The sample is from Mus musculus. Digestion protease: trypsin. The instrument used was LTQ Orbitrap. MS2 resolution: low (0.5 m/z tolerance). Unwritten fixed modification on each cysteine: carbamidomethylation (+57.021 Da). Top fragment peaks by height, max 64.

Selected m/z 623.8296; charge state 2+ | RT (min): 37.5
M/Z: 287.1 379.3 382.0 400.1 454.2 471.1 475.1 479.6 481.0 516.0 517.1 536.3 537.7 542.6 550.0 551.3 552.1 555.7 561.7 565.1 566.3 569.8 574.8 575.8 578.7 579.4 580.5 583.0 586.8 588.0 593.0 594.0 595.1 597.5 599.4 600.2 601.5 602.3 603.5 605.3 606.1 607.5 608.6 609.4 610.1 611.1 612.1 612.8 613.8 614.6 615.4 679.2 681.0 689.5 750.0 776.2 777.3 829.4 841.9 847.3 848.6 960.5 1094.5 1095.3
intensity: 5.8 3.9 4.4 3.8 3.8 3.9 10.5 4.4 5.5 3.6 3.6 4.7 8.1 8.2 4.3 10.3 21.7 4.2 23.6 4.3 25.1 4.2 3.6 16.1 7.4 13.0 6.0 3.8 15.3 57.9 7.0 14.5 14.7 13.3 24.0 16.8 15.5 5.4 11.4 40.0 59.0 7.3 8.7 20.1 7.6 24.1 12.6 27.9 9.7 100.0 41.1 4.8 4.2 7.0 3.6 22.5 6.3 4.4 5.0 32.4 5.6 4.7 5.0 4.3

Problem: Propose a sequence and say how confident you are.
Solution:
1. DGNLASTLGQHK[Label:13C(6)] (confidence 0.99)

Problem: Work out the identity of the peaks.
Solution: {"475.1": "y4", "588.0": "y5", "776.2": "y7", "847.3": "y8", "960.5": "y9", "537.7": "y10^2", "566.3": "y11^2", "471.1": "b5", "1094.5": "b11", "382.0": "b4-18", "614.6": "precursor-18^2", "777.3": "y7 13C", "1095.3": "b11 13C"}

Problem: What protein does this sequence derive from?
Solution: F-box-like/WD repeat-containing protein TBL1X (Tbl1x, Q9QXE7), residues 268 to 279 (other genes whose proteins hold it: 1).

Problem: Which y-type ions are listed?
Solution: y4, y5, y7, y8, y9, y10 and y11.

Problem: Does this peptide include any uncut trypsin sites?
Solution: No missed sites.

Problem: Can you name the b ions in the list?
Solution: b5 and b11.